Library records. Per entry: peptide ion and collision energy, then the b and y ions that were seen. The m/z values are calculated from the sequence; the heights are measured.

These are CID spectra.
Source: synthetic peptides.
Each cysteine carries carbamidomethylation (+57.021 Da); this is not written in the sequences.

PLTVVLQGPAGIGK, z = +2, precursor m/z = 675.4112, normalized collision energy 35
1) Mz=204.134 ab=6 assignment=y2+
2) Mz=211.144 ab=4 assignment=b2+
3) Mz=300.179 ab=1 assignment=y7++
4) Mz=312.192 ab=9 assignment=b3+
5) Mz=317.218 ab=3 assignment=y3+
6) Mz=364.208 ab=1 assignment=y8++
7) Mz=374.240 ab=7 assignment=y4+
8) Mz=411.260 ab=16 assignment=b4+
9) Mz=445.277 ab=1 assignment=y5+
10) Mz=470.285 ab=1 assignment=y10++
11) Mz=510.329 ab=27 assignment=b5+
12) Mz=519.819 ab=1 assignment=y11++
13) Mz=542.330 ab=26 assignment=y6+
14) Mz=570.343 ab=2 assignment=y12++
15) Mz=599.351 ab=100 assignment=y7+
16) Mz=623.413 ab=28 assignment=b6+
17) Mz=626.885 ab=1 assignment=y13++
18) Mz=727.410 ab=28 assignment=y8+
19) Mz=751.471 ab=43 assignment=b7+
20) Mz=808.493 ab=13 assignment=b8+
21) Mz=840.494 ab=68 assignment=y9+
22) Mz=905.545 ab=1 assignment=b9+
23) Mz=939.562 ab=44 assignment=y10+
24) Mz=976.583 ab=6 assignment=b10+
25) Mz=1033.604 ab=5 assignment=b11+
26) Mz=1038.631 ab=15 assignment=y11+
27) Mz=1139.678 ab=31 assignment=y12+
28) Mz=1146.688 ab=36 assignment=b12+
29) Mz=1203.710 ab=4 assignment=b13+
30) Mz=1252.762 ab=2 assignment=y13+

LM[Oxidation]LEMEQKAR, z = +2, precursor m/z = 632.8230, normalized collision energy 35
1) Mz=246.156 ab=13 assignment=y2+
2) Mz=261.127 ab=26 assignment=b2+
3) Mz=316.180 ab=6 assignment=y5++
4) Mz=374.211 ab=37 assignment=b3+
5) Mz=374.251 ab=37 assignment=y3+
6) Mz=446.221 ab=6 assignment=y7++
7) Mz=502.310 ab=100 assignment=y4+
8) Mz=502.763 ab=100 assignment=y8++
9) Mz=503.253 ab=48 assignment=b4+
10) Mz=510.249 ab=10 assignment=b8++
11) Mz=762.393 ab=81 assignment=y6+
12) Mz=763.336 ab=38 assignment=b6+
13) Mz=891.395 ab=58 assignment=b7+
14) Mz=891.435 ab=58 assignment=y7+
15) Mz=1004.519 ab=95 assignment=y8+
16) Mz=1019.490 ab=10 assignment=b8+
17) Mz=1090.527 ab=14 assignment=b9+
18) Mz=1151.555 ab=1 assignment=y9+

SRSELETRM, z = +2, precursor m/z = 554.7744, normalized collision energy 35
1) Mz=244.140 ab=5 assignment=b2+
2) Mz=287.153 ab=1 assignment=b5++
3) Mz=306.159 ab=2 assignment=y2+
4) Mz=325.171 ab=1 assignment=y5++
5) Mz=331.172 ab=2 assignment=b3+
6) Mz=351.674 ab=1 assignment=b6++
7) Mz=402.198 ab=1 assignment=b7++
8) Mz=407.207 ab=92 assignment=y3+
9) Mz=433.208 ab=1 assignment=y7++
10) Mz=460.215 ab=19 assignment=b4+
11) Mz=480.249 ab=25 assignment=b8++
12) Mz=511.258 ab=4 assignment=y8++
13) Mz=536.250 ab=12 assignment=y4+
14) Mz=573.299 ab=10 assignment=b5+
15) Mz=649.334 ab=19 assignment=y5+
16) Mz=702.342 ab=100 assignment=b6+
17) Mz=778.376 ab=5 assignment=y6+
18) Mz=803.389 ab=6 assignment=b7+
19) Mz=865.408 ab=25 assignment=y7+
20) Mz=959.490 ab=1 assignment=b8+

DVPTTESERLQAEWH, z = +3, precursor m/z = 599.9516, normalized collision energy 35
1) Mz=215.103 ab=4 assignment=b2+
2) Mz=236.103 ab=1 assignment=y3++
3) Mz=271.622 ab=1 assignment=y4++
4) Mz=312.155 ab=1 assignment=b3+
5) Mz=335.651 ab=1 assignment=y5++
6) Mz=342.156 ab=2 assignment=y2+
7) Mz=413.203 ab=1 assignment=b4+
8) Mz=470.243 ab=2 assignment=y7++
9) Mz=471.199 ab=2 assignment=y3+
10) Mz=508.238 ab=2 assignment=b9++
11) Mz=514.251 ab=4 assignment=b5+
12) Mz=542.236 ab=7 assignment=y4+
13) Mz=564.780 ab=10 assignment=b10++
14) Mz=578.281 ab=18 assignment=y9++
15) Mz=628.810 ab=3 assignment=b11++
16) Mz=642.802 ab=3 assignment=y10++
17) Mz=643.293 ab=3 assignment=b6+
18) Mz=664.328 ab=3 assignment=b12++
19) Mz=670.294 ab=2 assignment=y5+
20) Mz=693.326 ab=3 assignment=y11++
21) Mz=728.849 ab=3 assignment=b13++
22) Mz=730.325 ab=2 assignment=b7+
23) Mz=743.850 ab=5 assignment=y12++
24) Mz=783.378 ab=7 assignment=y6+
25) Mz=792.376 ab=100 assignment=y13++
26) Mz=821.889 ab=6 assignment=b14++
27) Mz=859.368 ab=1 assignment=b8+
28) Mz=939.480 ab=1 assignment=y7+
29) Mz=1015.469 ab=1 assignment=b9+
30) Mz=1068.522 ab=1 assignment=y8+
31) Mz=1128.553 ab=1 assignment=b10+
32) Mz=1155.554 ab=1 assignment=y9+
33) Mz=1256.612 ab=1 assignment=b11+
34) Mz=1284.597 ab=1 assignment=y10+
35) Mz=1327.649 ab=1 assignment=b12+
36) Mz=1385.644 ab=1 assignment=y11+
37) Mz=1456.691 ab=1 assignment=b13+

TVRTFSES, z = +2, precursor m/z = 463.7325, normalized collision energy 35
1) Mz=201.123 ab=10 assignment=b2+
2) Mz=235.092 ab=4 assignment=y2+
3) Mz=303.174 ab=1 assignment=b5++
4) Mz=322.124 ab=10 assignment=y3+
5) Mz=346.690 ab=2 assignment=b6++
6) Mz=357.224 ab=14 assignment=b3+
7) Mz=363.674 ab=1 assignment=y6++
8) Mz=411.211 ab=100 assignment=b7++
9) Mz=458.272 ab=1 assignment=b4+
10) Mz=469.193 ab=1 assignment=y4+
11) Mz=570.241 ab=9 assignment=y5+
12) Mz=605.341 ab=25 assignment=b5+
13) Mz=692.373 ab=23 assignment=b6+
14) Mz=726.342 ab=38 assignment=y6+
15) Mz=821.415 ab=43 assignment=b7+
16) Mz=825.410 ab=1 assignment=y7+

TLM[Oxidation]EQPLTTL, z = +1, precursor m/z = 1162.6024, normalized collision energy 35
1) Mz=334.197 ab=1 assignment=y3+
2) Mz=362.174 ab=1 assignment=b3+
3) Mz=491.217 ab=3 assignment=b4+
4) Mz=544.334 ab=88 assignment=y5+
5) Mz=619.276 ab=35 assignment=b5+
6) Mz=672.393 ab=8 assignment=y6+
7) Mz=716.328 ab=4 assignment=b6+
8) Mz=801.435 ab=5 assignment=y7+
9) Mz=829.412 ab=51 assignment=b7+
10) Mz=930.460 ab=87 assignment=b8+
11) Mz=948.471 ab=10 assignment=y8+
12) Mz=1031.508 ab=100 assignment=b9+
13) Mz=1061.555 ab=1 assignment=y9+

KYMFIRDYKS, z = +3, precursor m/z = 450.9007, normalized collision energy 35
1) Mz=199.108 ab=1 assignment=y3++
2) Mz=212.107 ab=1 assignment=b3++
3) Mz=234.145 ab=2 assignment=y2+
4) Mz=256.621 ab=1 assignment=y4++
5) Mz=285.641 ab=1 assignment=b4++
6) Mz=292.166 ab=18 assignment=b2+
7) Mz=397.208 ab=43 assignment=y3+
8) Mz=420.233 ab=1 assignment=b6++
9) Mz=423.206 ab=6 assignment=b3+
10) Mz=464.748 ab=6 assignment=y7++
11) Mz=512.235 ab=2 assignment=y4+
12) Mz=530.268 ab=27 assignment=y8++
13) Mz=559.279 ab=18 assignment=b8++
14) Mz=570.274 ab=3 assignment=b4+
15) Mz=611.800 ab=100 assignment=y9++
16) Mz=623.326 ab=79 assignment=b9++
17) Mz=668.336 ab=2 assignment=y5+
18) Mz=683.359 ab=1 assignment=b5+
19) Mz=781.420 ab=2 assignment=y6+
20) Mz=839.460 ab=1 assignment=b6+
21) Mz=928.489 ab=5 assignment=y7+
22) Mz=954.487 ab=6 assignment=b7+
23) Mz=1059.529 ab=1 assignment=y8+
24) Mz=1117.550 ab=4 assignment=b8+

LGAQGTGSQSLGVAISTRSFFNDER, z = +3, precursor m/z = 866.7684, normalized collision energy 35
1) Mz=267.119 ab=1 assignment=y4++
2) Mz=304.162 ab=9 assignment=y2+
3) Mz=370.208 ab=4 assignment=b4+
4) Mz=414.188 ab=1 assignment=y6++
5) Mz=419.188 ab=1 assignment=y3+
6) Mz=427.230 ab=2 assignment=b5+
7) Mz=528.278 ab=2 assignment=b6+
8) Mz=533.231 ab=1 assignment=y4+
9) Mz=535.754 ab=1 assignment=y8++
10) Mz=585.299 ab=1 assignment=b7+
11) Mz=586.278 ab=1 assignment=y9++
12) Mz=629.794 ab=9 assignment=y10++
13) Mz=672.331 ab=1 assignment=b8+
14) Mz=680.300 ab=2 assignment=y5+
15) Mz=686.336 ab=3 assignment=y11++
16) Mz=721.855 ab=7 assignment=y12++
17) Mz=771.389 ab=3 assignment=y13++
18) Mz=799.900 ab=8 assignment=y14++
19) Mz=800.390 ab=11 assignment=b9+
20) Mz=827.368 ab=1 assignment=y6+
21) Mz=842.952 ab=2 assignment=b18++
22) Mz=856.442 ab=7 assignment=y15++
23) Mz=886.469 ab=1 assignment=b19++
24) Mz=887.422 ab=1 assignment=b10+
25) Mz=899.958 ab=16 assignment=y16++
26) Mz=914.400 ab=1 assignment=y7+
27) Mz=963.987 ab=18 assignment=y17++
28) Mz=1000.506 ab=2 assignment=b11+
29) Mz=1007.503 ab=22 assignment=y18++
30) Mz=1033.537 ab=1 assignment=b21++
31) Mz=1036.014 ab=72 assignment=y19++
32) Mz=1057.527 ab=2 assignment=b12+
33) Mz=1070.501 ab=2 assignment=y8+
34) Mz=1086.538 ab=38 assignment=y20++
35) Mz=1090.558 ab=1 assignment=b22++
36) Mz=1115.048 ab=100 assignment=y21++
37) Mz=1148.072 ab=7 assignment=b23++
38) Mz=1156.596 ab=2 assignment=b13+
39) Mz=1171.549 ab=2 assignment=y9+
40) Mz=1179.078 ab=8 assignment=y22++
41) Mz=1212.593 ab=1 assignment=b24++
42) Mz=1214.596 ab=2 assignment=y23++
43) Mz=1227.633 ab=1 assignment=b14+
44) Mz=1243.107 ab=2 assignment=y24++
45) Mz=1258.581 ab=1 assignment=y10+
46) Mz=1340.717 ab=1 assignment=b15+
47) Mz=1371.665 ab=1 assignment=y11+
48) Mz=1427.749 ab=1 assignment=b16+
49) Mz=1442.702 ab=1 assignment=y12+
50) Mz=1528.797 ab=1 assignment=b17+
51) Mz=1541.771 ab=1 assignment=y13+
52) Mz=1711.876 ab=1 assignment=y15+
53) Mz=1926.967 ab=1 assignment=y17+

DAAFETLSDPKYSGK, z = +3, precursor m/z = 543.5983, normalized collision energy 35
1) Mz=187.071 ab=10 assignment=b2+
2) Mz=204.134 ab=1 assignment=y2+
3) Mz=258.108 ab=10 assignment=b3+
4) Mz=291.166 ab=1 assignment=y3+
5) Mz=291.666 ab=1 assignment=y5++
6) Mz=340.192 ab=6 assignment=y6++
7) Mz=397.706 ab=7 assignment=y7++
8) Mz=405.177 ab=7 assignment=b4+
9) Mz=441.222 ab=4 assignment=y8++
10) Mz=454.230 ab=1 assignment=y4+
11) Mz=497.764 ab=2 assignment=y9++
12) Mz=534.219 ab=4 assignment=b5+
13) Mz=548.288 ab=2 assignment=y10++
14) Mz=582.325 ab=1 assignment=y5+
15) Mz=588.283 ab=1 assignment=b11++
16) Mz=612.809 ab=38 assignment=y11++
17) Mz=635.267 ab=1 assignment=b6+
18) Mz=669.814 ab=1 assignment=b12++
19) Mz=679.377 ab=2 assignment=y6+
20) Mz=686.343 ab=64 assignment=y12++
21) Mz=713.330 ab=5 assignment=b13++
22) Mz=721.862 ab=100 assignment=y13++
23) Mz=741.841 ab=1 assignment=b14++
24) Mz=748.351 ab=1 assignment=b7+
25) Mz=757.380 ab=1 assignment=y14++
26) Mz=794.404 ab=1 assignment=y7+
27) Mz=835.383 ab=2 assignment=b8+
28) Mz=881.436 ab=1 assignment=y8+
29) Mz=950.410 ab=1 assignment=b9+
30) Mz=994.520 ab=1 assignment=y9+
31) Mz=1224.611 ab=1 assignment=y11+

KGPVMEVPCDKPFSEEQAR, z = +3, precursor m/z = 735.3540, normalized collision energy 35
1) Mz=246.156 ab=1 assignment=y2+
2) Mz=252.132 ab=1 assignment=y4++
3) Mz=257.146 ab=1 assignment=b5++
4) Mz=283.176 ab=1 assignment=b3+
5) Mz=360.170 ab=1 assignment=y6++
6) Mz=371.202 ab=1 assignment=b7++
7) Mz=374.215 ab=5 assignment=y3+
8) Mz=382.245 ab=2 assignment=b4+
9) Mz=482.230 ab=11 assignment=y8++
10) Mz=503.257 ab=7 assignment=y4+
11) Mz=513.285 ab=4 assignment=b5+
12) Mz=546.278 ab=10 assignment=y9++
13) Mz=557.257 ab=1 assignment=b10++
14) Mz=603.791 ab=2 assignment=y10++
15) Mz=621.305 ab=1 assignment=b11++
16) Mz=632.300 ab=5 assignment=y5+
17) Mz=642.328 ab=7 assignment=b6+
18) Mz=669.831 ab=2 assignment=b12++
19) Mz=683.806 ab=3 assignment=y11++
20) Mz=719.332 ab=14 assignment=y6+
21) Mz=741.396 ab=22 assignment=b7+
22) Mz=743.365 ab=2 assignment=b13++
23) Mz=781.867 ab=15 assignment=y13++
24) Mz=786.881 ab=1 assignment=b14++
25) Mz=838.449 ab=3 assignment=b8+
26) Mz=846.388 ab=8 assignment=y14++
27) Mz=851.402 ab=2 assignment=b15++
28) Mz=866.400 ab=10 assignment=y7+
29) Mz=911.909 ab=23 assignment=y15++
30) Mz=915.924 ab=2 assignment=b16++
31) Mz=961.443 ab=5 assignment=y16++
32) Mz=963.453 ab=100 assignment=y8+
33) Mz=979.953 ab=1 assignment=b17++
34) Mz=998.480 ab=9 assignment=b9+
35) Mz=1009.969 ab=8 assignment=y17++
36) Mz=1015.471 ab=2 assignment=b18++
37) Mz=1038.480 ab=36 assignment=y18++
38) Mz=1091.548 ab=4 assignment=y9+
39) Mz=1113.507 ab=22 assignment=b10+
40) Mz=1206.575 ab=2 assignment=y10+
41) Mz=1241.602 ab=5 assignment=b11+
42) Mz=1366.606 ab=1 assignment=y11+
43) Mz=1463.658 ab=4 assignment=y12+
44) Mz=1485.723 ab=1 assignment=b13+
45) Mz=1562.727 ab=1 assignment=y13+
46) Mz=1691.769 ab=1 assignment=y14+

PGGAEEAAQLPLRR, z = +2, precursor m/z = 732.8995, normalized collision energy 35
1) Mz=212.103 ab=6 assignment=b3+
2) Mz=283.140 ab=16 assignment=b4+
3) Mz=331.220 ab=8 assignment=y2+
4) Mz=412.183 ab=33 assignment=b5+
5) Mz=427.272 ab=6 assignment=y7++
6) Mz=444.304 ab=5 assignment=y3+
7) Mz=462.791 ab=54 assignment=y8++
8) Mz=527.312 ab=89 assignment=y9++
9) Mz=541.225 ab=65 assignment=b6+
10) Mz=541.357 ab=65 assignment=y4+
11) Mz=612.262 ab=24 assignment=b7+
12) Mz=627.352 ab=28 assignment=y11++
13) Mz=645.844 ab=13 assignment=b13++
14) Mz=654.441 ab=36 assignment=y5+
15) Mz=655.862 ab=100 assignment=y12++
16) Mz=683.299 ab=20 assignment=b8+
17) Mz=684.373 ab=42 assignment=y13++
18) Mz=782.500 ab=11 assignment=y6+
19) Mz=811.358 ab=35 assignment=b9+
20) Mz=853.537 ab=12 assignment=y7+
21) Mz=924.442 ab=85 assignment=b10+
22) Mz=924.574 ab=85 assignment=y8+
23) Mz=1021.495 ab=2 assignment=b11+
24) Mz=1053.616 ab=13 assignment=y9+
25) Mz=1134.579 ab=15 assignment=b12+
26) Mz=1182.659 ab=3 assignment=y10+
27) Mz=1253.696 ab=1 assignment=y11+
28) Mz=1290.680 ab=89 assignment=b13+
29) Mz=1310.718 ab=2 assignment=y12+
30) Mz=1367.739 ab=1 assignment=y13+

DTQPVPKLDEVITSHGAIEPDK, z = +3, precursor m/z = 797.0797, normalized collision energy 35
1) Mz=262.140 ab=1 assignment=y2+
2) Mz=301.163 ab=1 assignment=y5++
3) Mz=345.140 ab=2 assignment=b3+
4) Mz=359.193 ab=15 assignment=y3+
5) Mz=365.193 ab=1 assignment=y7++
6) Mz=433.722 ab=3 assignment=y8++
7) Mz=440.250 ab=1 assignment=b8++
8) Mz=442.193 ab=1 assignment=b4+
9) Mz=477.238 ab=3 assignment=y9++
10) Mz=488.235 ab=5 assignment=y4+
11) Mz=497.764 ab=1 assignment=b9++
12) Mz=527.762 ab=5 assignment=y10++
13) Mz=541.262 ab=4 assignment=b5+
14) Mz=562.285 ab=1 assignment=b10++
15) Mz=584.304 ab=3 assignment=y11++
16) Mz=601.319 ab=4 assignment=y5+
17) Mz=611.819 ab=4 assignment=b11++
18) Mz=633.838 ab=7 assignment=y12++
19) Mz=638.314 ab=2 assignment=b6+
20) Mz=668.361 ab=8 assignment=b12++
21) Mz=672.356 ab=7 assignment=y6+
22) Mz=698.359 ab=5 assignment=y13++
23) Mz=718.885 ab=5 assignment=b13++
24) Mz=729.378 ab=16 assignment=y7+
25) Mz=762.401 ab=6 assignment=b14++
26) Mz=812.415 ab=4 assignment=y15++
27) Mz=830.931 ab=2 assignment=b15++
28) Mz=859.441 ab=6 assignment=b16++
29) Mz=866.437 ab=12 assignment=y8+
30) Mz=876.462 ab=4 assignment=y16++
31) Mz=879.493 ab=5 assignment=b8+
32) Mz=894.960 ab=7 assignment=b17++
33) Mz=924.989 ab=57 assignment=y17++
34) Mz=951.502 ab=14 assignment=b18++
35) Mz=953.469 ab=11 assignment=y9+
36) Mz=974.523 ab=3 assignment=y18++
37) Mz=994.520 ab=7 assignment=b9+
38) Mz=1016.023 ab=42 assignment=b19++
39) Mz=1023.049 ab=100 assignment=y19++
40) Mz=1054.516 ab=17 assignment=y10+
41) Mz=1064.550 ab=3 assignment=b20++
42) Mz=1122.063 ab=14 assignment=b21++
43) Mz=1123.563 ab=12 assignment=b10+
44) Mz=1137.602 ab=1 assignment=y21++
45) Mz=1167.600 ab=5 assignment=y11+
46) Mz=1222.631 ab=5 assignment=b11+
47) Mz=1266.669 ab=2 assignment=y12+
48) Mz=1335.715 ab=3 assignment=b12+
49) Mz=1395.711 ab=1 assignment=y13+
50) Mz=1436.763 ab=1 assignment=b13+
51) Mz=1510.738 ab=1 assignment=y14+
52) Mz=1523.795 ab=1 assignment=b14+
53) Mz=1623.822 ab=1 assignment=y15+
54) Mz=1717.875 ab=1 assignment=b16+
55) Mz=1751.917 ab=1 assignment=y16+

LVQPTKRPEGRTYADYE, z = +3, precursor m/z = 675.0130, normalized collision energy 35
1) Mz=213.160 ab=3 assignment=b2+
2) Mz=311.124 ab=3 assignment=y2+
3) Mz=334.211 ab=1 assignment=b6++
4) Mz=341.218 ab=5 assignment=b3+
5) Mz=412.261 ab=1 assignment=b7++
6) Mz=426.151 ab=1 assignment=y3+
7) Mz=438.271 ab=1 assignment=b4+
8) Mz=459.204 ab=1 assignment=y7++
9) Mz=487.714 ab=1 assignment=y8++
10) Mz=497.188 ab=1 assignment=y4+
11) Mz=525.309 ab=1 assignment=b9++
12) Mz=539.319 ab=1 assignment=b5+
13) Mz=553.819 ab=1 assignment=b10++
14) Mz=600.762 ab=1 assignment=y10++
15) Mz=660.251 ab=1 assignment=y5+
16) Mz=667.414 ab=1 assignment=b6+
17) Mz=682.394 ab=1 assignment=b12++
18) Mz=742.860 ab=16 assignment=y12++
19) Mz=761.299 ab=1 assignment=y6+
20) Mz=763.926 ab=1 assignment=b13++
21) Mz=793.384 ab=5 assignment=y13++
22) Mz=799.444 ab=1 assignment=b14++
23) Mz=841.910 ab=100 assignment=y14++
24) Mz=856.958 ab=18 assignment=b15++
25) Mz=905.940 ab=56 assignment=y15++
26) Mz=917.400 ab=1 assignment=y7+
27) Mz=920.568 ab=1 assignment=b8+
28) Mz=938.489 ab=9 assignment=b16++
29) Mz=955.474 ab=5 assignment=y16++
30) Mz=974.421 ab=3 assignment=y8+
31) Mz=1049.610 ab=1 assignment=b9+
32) Mz=1103.464 ab=1 assignment=y9+
33) Mz=1106.632 ab=1 assignment=b10+
34) Mz=1200.517 ab=1 assignment=y10+
35) Mz=1356.618 ab=1 assignment=y11+

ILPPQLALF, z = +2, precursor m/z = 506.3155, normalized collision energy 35
1) Mz=166.086 ab=37 assignment=y1+
2) Mz=227.175 ab=19 assignment=b2+
3) Mz=279.170 ab=35 assignment=y2+
4) Mz=324.228 ab=3 assignment=b3+
5) Mz=350.207 ab=21 assignment=y3+
6) Mz=421.281 ab=5 assignment=b4+
7) Mz=463.292 ab=36 assignment=y4+
8) Mz=549.340 ab=41 assignment=b5+
9) Mz=591.350 ab=3 assignment=y5+
10) Mz=662.424 ab=47 assignment=b6+
11) Mz=688.403 ab=5 assignment=y6+
12) Mz=733.461 ab=57 assignment=b7+
13) Mz=785.456 ab=24 assignment=y7+
14) Mz=846.545 ab=100 assignment=b8+